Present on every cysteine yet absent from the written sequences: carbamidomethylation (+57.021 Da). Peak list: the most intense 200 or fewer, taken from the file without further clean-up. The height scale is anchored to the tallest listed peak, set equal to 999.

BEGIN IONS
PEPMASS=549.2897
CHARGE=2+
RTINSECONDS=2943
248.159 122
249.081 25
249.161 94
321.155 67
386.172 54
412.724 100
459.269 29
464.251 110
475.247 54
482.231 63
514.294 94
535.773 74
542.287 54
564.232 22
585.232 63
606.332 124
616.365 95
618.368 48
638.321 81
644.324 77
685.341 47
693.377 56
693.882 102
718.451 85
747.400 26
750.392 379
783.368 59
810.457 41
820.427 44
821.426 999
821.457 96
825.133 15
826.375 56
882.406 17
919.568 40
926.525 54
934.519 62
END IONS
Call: YIAGSFGLNR 80%; else YLAGSFGLNR 20%
Mass alone cannot separate the I and L versions.
Labelled peaks under the best match: 459.269 (y4), 606.332 (y5), 693.377 (y6), 750.392 (y7), 821.426 (y8), 934.519 (y9)

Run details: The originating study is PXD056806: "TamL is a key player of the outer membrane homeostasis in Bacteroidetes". The sample analysed here came from Flavobacterium johnsoniae. Recorded for this sample: medium: CYE medium. Enzymatic digestion was performed using trypsin. The experiment used timsTOF Pro as its mass spectrometer.